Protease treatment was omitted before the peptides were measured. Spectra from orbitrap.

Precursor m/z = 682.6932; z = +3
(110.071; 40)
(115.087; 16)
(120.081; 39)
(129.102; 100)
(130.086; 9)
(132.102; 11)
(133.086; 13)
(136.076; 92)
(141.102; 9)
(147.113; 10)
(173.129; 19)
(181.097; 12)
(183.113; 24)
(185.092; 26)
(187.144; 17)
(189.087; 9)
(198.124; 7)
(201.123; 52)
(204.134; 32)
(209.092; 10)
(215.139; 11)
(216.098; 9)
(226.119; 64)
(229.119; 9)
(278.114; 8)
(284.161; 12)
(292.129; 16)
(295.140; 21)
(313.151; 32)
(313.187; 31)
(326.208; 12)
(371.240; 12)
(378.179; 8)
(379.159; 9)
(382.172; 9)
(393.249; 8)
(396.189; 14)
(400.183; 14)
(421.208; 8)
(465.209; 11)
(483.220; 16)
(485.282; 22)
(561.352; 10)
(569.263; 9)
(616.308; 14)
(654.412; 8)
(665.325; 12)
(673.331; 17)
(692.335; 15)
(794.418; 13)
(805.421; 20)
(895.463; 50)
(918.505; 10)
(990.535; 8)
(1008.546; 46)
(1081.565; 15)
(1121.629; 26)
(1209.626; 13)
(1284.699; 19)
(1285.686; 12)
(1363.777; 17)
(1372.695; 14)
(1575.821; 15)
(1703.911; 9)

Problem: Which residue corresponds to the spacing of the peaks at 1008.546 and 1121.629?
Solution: Between the peaks lies a gap of 113.083, matching leucine or isoleucine (L/I), for which the residue mass is 113.084.

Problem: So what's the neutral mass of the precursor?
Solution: 2045.058 Da; that is (m/z − 1.00728) times 3.

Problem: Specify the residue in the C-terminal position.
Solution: K (lysine).

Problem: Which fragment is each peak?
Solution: 129.102 [y1-H2O], 130.086 [y1-NH3], 136.076 [imm. Y], 147.113 [y1], 201.123 [a2], 204.134 [y2], 229.119 [b2], 616.308 [b5-H2O], 794.418 [y7], 895.463 [y8], 990.535 [y9-H2O], 1008.546 [y9], 1121.629 [y10], 1284.699 [y11], 1575.821 [y13], 1703.911 [y14]

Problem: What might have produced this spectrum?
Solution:
1) EVNKYQYLLTGRVYDGK 99%